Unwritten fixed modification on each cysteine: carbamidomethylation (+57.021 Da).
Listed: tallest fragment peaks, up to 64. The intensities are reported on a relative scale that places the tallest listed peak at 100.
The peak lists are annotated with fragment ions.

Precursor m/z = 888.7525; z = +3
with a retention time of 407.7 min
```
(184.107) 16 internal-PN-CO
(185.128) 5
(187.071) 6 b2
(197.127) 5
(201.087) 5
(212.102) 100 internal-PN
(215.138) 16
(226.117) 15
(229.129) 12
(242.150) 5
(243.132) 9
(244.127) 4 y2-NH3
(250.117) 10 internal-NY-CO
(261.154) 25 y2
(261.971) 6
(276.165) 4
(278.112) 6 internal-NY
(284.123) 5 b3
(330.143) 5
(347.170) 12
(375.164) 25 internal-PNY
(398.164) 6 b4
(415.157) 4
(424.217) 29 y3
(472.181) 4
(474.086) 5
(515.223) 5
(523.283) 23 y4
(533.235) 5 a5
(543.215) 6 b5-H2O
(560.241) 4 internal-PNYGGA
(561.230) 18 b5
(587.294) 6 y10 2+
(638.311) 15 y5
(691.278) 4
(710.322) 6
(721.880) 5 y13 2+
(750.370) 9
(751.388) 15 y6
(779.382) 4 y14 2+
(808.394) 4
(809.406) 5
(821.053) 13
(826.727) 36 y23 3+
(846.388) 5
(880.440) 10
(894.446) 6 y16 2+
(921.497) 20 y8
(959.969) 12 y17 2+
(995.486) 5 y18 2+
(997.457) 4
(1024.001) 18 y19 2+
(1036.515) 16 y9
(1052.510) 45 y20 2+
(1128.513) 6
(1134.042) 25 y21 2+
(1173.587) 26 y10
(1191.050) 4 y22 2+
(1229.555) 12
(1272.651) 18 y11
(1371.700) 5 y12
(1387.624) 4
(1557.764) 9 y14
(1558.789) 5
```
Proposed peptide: DAPNYGGAMMVDAVVHDGLIDVYNK
Confidence: 0.99
Modifications: none; Monoisotopic mass: 2663.2360 Da; Precursor mass error: -0.1 ppm; Explained intensity: 74%; Backbone bonds with an ion: 20 of 24; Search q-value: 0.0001; Source protein: acetyl-CoA C-acetyltransferase (TRIADDRAFT_60963, B3S9M7); Neutral mass: 2663.236 Da

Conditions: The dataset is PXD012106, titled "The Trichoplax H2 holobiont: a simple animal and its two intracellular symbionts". The specimen is from Trichoplax sp. H2. Protease: trypsin. Instrument: Q Exactive, HCD.